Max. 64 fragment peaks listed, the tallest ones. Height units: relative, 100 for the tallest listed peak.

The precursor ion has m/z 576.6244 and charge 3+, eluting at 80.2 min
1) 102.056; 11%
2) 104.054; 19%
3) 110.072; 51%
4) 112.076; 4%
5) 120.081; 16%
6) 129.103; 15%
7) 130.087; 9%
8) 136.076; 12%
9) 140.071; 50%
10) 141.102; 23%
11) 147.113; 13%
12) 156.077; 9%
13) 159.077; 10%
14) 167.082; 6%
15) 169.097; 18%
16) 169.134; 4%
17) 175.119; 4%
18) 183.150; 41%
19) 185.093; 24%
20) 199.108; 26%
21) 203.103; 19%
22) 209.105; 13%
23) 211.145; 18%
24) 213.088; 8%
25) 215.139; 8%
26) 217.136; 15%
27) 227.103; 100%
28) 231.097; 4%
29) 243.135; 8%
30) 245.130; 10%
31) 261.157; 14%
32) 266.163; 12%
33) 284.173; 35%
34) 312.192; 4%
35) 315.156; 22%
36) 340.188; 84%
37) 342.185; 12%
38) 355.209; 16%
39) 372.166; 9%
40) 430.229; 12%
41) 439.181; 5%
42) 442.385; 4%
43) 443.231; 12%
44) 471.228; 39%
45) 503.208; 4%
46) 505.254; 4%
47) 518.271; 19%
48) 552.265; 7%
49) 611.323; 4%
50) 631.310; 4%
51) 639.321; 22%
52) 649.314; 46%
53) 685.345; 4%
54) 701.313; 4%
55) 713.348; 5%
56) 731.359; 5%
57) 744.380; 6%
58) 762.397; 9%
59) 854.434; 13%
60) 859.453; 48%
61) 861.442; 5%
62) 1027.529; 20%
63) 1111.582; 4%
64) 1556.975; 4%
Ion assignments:
102.056	a(1)
104.054	immonium M
110.072	immonium H
129.103	y(1)-H2O
130.087	y(1)-NH3
136.076	immonium Y
147.113	y(1)
203.103	a(2)
213.088	b(2)-H2O
231.097	b(2)
266.163	y(2)-H2O
284.173	y(2)
340.188	internal PEL
342.185	internal LMP
355.209	y(3)
372.166	internal YAH
430.229	y(7)++
439.181	b(4)-H2O
471.228	internal PELM
503.208	internal MYAH
518.271	y(4)
552.265	b(5)-H2O
639.321	internal PELMPA
649.314	y(5)
701.313	b(6)
713.348	internal PIMYAH
762.397	y(6)
859.453	y(7)
1027.529	y(9)
Proposed peptide: ETPELMPAPIMYAHK
Estimated confidence: 99%
Not ruled out: none
Mods: none | Formula: C78H122N18O22S2 | Monoisotopic mass: 1726.8422 Da | Error: +5.3 ppm | Matched intensity: 52% | Order not shown by the fragments: E1-T2, P3-M6, P7-A8

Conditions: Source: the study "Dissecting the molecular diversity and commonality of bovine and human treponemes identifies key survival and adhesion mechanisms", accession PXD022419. Digestion: trypsin. Which instrument? Q Exactive.